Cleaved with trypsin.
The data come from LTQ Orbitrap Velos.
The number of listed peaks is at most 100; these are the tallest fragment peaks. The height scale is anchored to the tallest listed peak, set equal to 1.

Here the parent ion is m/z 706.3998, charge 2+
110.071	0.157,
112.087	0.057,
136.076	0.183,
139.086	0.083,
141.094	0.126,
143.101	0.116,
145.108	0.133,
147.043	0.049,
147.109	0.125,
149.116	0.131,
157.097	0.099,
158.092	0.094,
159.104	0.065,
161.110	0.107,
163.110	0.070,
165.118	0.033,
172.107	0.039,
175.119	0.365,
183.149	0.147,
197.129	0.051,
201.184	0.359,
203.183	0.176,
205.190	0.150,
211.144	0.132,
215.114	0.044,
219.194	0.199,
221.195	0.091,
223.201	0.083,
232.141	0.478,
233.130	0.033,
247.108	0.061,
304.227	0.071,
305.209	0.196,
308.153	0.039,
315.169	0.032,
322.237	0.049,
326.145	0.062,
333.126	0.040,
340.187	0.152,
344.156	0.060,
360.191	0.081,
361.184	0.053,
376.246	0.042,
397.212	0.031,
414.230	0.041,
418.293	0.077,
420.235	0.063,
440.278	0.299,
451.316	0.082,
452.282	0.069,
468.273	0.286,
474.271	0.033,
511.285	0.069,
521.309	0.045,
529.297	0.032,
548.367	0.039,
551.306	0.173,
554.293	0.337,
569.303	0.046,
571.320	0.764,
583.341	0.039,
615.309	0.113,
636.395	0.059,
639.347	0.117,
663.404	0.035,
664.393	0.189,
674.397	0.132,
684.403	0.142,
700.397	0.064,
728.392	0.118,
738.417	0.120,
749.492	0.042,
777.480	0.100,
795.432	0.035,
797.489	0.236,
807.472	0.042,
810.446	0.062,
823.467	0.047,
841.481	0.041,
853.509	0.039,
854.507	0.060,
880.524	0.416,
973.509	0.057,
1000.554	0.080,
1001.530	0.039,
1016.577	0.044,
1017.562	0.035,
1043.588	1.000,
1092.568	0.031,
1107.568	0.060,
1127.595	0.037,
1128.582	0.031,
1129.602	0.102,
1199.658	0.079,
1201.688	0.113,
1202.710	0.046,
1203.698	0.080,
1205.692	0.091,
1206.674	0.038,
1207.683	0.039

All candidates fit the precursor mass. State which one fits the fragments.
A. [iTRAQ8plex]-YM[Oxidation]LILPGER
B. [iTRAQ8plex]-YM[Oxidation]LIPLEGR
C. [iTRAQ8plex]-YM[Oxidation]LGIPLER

Choice B ([iTRAQ8plex]-YM[Oxidation]LIPLEGR). Matched b and y fragment ions: 9 for A, 11 for B and 6 for C.

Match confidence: 99%
Assigned peaks:
ion	m/z
imm. R-NH3	112.087
imm. Y	136.076
y1-NH3	158.092
y1	175.119
y2-NH3	215.114
y2	232.141
int PLE	340.187
y3-NH3	344.156
y3	361.184
a1	440.278
b1	468.273
y4	474.271
y5-NH3	554.293
y5	571.320
b2	615.309
b3-CH4SO	664.393
p-CH4SO++	674.397
y6	684.403
a3	700.397
b3	728.392
b4-CH4SO	777.480
y7	797.489
b4-H2O	823.467
b4	841.481
y8-CH4SO	880.524